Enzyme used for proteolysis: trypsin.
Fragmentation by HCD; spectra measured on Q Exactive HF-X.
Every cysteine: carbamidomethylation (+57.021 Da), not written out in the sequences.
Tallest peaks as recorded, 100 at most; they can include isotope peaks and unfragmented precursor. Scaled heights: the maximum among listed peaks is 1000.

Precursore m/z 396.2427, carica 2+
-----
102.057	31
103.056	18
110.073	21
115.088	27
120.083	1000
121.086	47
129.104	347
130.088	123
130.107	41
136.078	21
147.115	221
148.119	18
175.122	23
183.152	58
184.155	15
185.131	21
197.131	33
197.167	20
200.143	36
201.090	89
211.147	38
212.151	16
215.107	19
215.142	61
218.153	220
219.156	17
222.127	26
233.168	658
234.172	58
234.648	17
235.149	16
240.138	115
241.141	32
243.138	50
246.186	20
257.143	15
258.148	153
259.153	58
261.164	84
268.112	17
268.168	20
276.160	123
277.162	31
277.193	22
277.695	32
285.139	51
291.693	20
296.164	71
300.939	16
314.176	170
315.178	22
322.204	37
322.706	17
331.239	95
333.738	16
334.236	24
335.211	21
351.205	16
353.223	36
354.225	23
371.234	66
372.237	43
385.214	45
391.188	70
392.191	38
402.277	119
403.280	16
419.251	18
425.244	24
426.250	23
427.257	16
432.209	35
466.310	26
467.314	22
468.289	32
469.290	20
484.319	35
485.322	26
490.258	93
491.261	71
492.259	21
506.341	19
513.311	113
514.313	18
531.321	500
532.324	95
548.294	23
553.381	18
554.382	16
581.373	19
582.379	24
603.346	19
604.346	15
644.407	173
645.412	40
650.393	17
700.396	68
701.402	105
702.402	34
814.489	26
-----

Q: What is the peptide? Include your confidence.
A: FIEALAK 0.99

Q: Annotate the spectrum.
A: 147.115 y1+ | 218.153 y2+ | 331.239 y3+ | 402.277 y4+ | 531.321 y5+ | 644.407 y6+ | 261.164 b2+ | 129.104 y1-H2O+ | 130.088 y1-NH3+ | 200.143 y2-H2O+ | 513.311 y5-H2O+ | 233.168 a2+ | 185.131 int AL | 201.090 int EA | 296.164 int IEA-H2O | 314.176 int IEA | 385.214 int EALA | 102.057 Imm-E | 120.083 Imm-F | 121.086 Imm-F M+1 | 130.107 y1-H2O+ M+1 | 148.119 y1+ M+1 | 219.156 y2+ M+1 | 234.172 a2+ M+1 | 315.178 int IEA M+1 | 403.280 y4+ M+1 | 514.313 y5-H2O+ M+1 | 532.324 y5+ M+1 | 645.412 y6+ M+1
Apparently also in the isolation window: IEKLPIVDEK, charge 3, m/z 395.24; its peaks: 243.138 b2+ | 276.160 y2+ | 371.234 b3+ | 391.188 y3+ | 484.319 b4+ | 490.258 y4+ | 581.373 b5+ | 603.346 y5+ | 700.396 y6+